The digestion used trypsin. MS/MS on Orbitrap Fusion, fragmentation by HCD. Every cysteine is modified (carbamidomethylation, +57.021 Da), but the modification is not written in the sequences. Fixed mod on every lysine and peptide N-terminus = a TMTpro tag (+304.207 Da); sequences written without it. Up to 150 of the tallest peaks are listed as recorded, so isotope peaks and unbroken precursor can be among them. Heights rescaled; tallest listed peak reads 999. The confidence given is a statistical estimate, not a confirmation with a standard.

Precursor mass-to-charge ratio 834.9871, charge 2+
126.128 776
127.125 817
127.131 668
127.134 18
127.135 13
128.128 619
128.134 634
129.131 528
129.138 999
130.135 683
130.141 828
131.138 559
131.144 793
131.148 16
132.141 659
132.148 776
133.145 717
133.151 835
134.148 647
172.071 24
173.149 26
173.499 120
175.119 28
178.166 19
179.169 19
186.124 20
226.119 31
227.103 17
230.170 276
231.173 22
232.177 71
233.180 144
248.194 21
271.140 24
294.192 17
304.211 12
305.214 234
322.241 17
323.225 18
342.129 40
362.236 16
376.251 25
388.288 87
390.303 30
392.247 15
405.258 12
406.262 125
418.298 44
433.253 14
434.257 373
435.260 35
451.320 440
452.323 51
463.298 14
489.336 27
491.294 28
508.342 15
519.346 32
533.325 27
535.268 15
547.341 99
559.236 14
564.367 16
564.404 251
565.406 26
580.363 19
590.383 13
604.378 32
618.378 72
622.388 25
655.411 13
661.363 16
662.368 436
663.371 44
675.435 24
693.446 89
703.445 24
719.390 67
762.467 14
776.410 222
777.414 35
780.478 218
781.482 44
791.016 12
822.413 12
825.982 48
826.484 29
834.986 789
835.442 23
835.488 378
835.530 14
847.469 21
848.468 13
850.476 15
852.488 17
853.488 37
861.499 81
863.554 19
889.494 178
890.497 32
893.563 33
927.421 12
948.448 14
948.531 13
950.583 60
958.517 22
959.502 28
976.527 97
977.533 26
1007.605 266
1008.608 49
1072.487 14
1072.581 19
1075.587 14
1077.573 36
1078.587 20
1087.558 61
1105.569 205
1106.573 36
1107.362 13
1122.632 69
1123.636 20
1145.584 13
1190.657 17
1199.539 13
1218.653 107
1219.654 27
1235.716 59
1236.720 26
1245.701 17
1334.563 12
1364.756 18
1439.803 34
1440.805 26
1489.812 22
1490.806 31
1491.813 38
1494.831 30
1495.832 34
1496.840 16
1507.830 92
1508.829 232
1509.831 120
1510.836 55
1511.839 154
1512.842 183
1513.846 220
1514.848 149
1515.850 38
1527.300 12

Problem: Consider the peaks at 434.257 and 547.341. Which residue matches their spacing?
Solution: The residue mass of leucine or isoleucine (L/I) is 113.084, which matches the gap of 113.084.

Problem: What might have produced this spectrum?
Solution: ELDGGISELK, probability 0.99

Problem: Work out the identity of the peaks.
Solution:
129.138: reporter
133.151: reporter
130.141: reporter
127.125: reporter
131.144: reporter
834.986: prec^2+
132.148: reporter
126.128: reporter
133.145: reporter
130.135: reporter
127.131: reporter
132.141: reporter
134.148: reporter
128.134: reporter
128.128: reporter
131.138: reporter
129.131: reporter
451.320: y_1
662.368: b_3
835.488: prec^2+ 13C
434.257: b_1
1007.605: y_7
564.404: y_2
305.214: cleaved tag
776.410: b_5
780.478: y_4
1105.569: b_8
889.494: b_6
406.262: a_1
1218.653: b_9
547.341: b_2
976.527: b_7
693.446: y_3
861.499: a_6
1122.632: y_8
719.390: b_4
1087.558: b_8-H2O
950.583: y_6
1235.716: y_9
452.323: y_1 13C
1008.608: y_7 13C
825.982: prec-H2O^2+
663.371: b_3 13C
781.482: y_4 13C
1106.573: b_8 13C
1077.573: a_8
777.414: b_5 13C
435.260: b_1 13C
893.563: y_5
519.346: a_2
890.497: b_6 13C
826.484: prec-H2O^2+ 13C
1219.654: b_9 13C
977.533: b_7 13C
1236.720: y_9 13C
565.406: y_2 13C
675.435: y_3-H2O
958.517: b_7-H2O
1123.636: y_8 13C
127.134: reporter
1190.657: a_9
131.148: reporter
762.467: y_4-H2O
127.135: reporter
948.531: a_7

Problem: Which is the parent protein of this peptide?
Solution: Spectrin repeat containing nuclear envelope protein 1 (Syne1, A0ABK0LEP2), residues 6538 to 6547; it is shared, with other genes numbering 1.

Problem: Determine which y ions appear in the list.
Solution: y1, y2, y3, y4, y5, y6, y7, y8 and y9.

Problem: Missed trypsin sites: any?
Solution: There are none.